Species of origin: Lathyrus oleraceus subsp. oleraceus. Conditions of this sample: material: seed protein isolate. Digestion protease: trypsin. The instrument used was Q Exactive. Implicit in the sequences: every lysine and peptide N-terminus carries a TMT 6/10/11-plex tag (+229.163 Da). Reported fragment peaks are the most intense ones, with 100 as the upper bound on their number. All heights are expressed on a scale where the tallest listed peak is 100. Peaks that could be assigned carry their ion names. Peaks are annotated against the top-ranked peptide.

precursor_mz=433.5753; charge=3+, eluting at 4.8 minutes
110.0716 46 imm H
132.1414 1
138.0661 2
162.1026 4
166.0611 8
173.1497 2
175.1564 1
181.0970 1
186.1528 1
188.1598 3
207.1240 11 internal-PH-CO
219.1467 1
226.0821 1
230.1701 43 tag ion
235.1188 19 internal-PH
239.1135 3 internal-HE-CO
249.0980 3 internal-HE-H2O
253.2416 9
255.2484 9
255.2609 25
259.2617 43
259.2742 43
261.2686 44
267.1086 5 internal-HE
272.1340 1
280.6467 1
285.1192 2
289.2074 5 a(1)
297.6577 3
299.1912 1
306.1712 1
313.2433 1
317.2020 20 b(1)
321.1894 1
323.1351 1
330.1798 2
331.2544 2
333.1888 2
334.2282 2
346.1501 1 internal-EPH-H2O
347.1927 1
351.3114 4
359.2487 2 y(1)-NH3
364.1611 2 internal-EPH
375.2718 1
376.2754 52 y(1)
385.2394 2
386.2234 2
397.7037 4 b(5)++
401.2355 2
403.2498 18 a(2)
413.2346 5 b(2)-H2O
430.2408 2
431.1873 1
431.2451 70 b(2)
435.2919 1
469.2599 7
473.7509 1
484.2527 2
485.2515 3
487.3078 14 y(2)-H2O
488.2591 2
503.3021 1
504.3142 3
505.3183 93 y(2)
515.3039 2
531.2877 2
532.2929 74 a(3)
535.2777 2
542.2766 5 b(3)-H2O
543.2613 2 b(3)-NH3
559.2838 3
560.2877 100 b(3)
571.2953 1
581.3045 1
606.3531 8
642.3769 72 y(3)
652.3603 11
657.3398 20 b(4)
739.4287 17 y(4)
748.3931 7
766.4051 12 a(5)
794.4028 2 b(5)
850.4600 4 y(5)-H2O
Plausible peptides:
#1 SNEPHEK, firm, 99%
Modified residues: only the fixed ones | Formula: C50[13C]8H93N13[15N]2O18 | Calculated mass: 1297.7032 Da | Protein: Late embryogenesis abundant protein ECP63-like domain-containing protein (KIW84_031478, A0A9D4XRX4) | Residues: 96-102 | Measured neutral mass: 1297.704 Da | Order taken from the database: none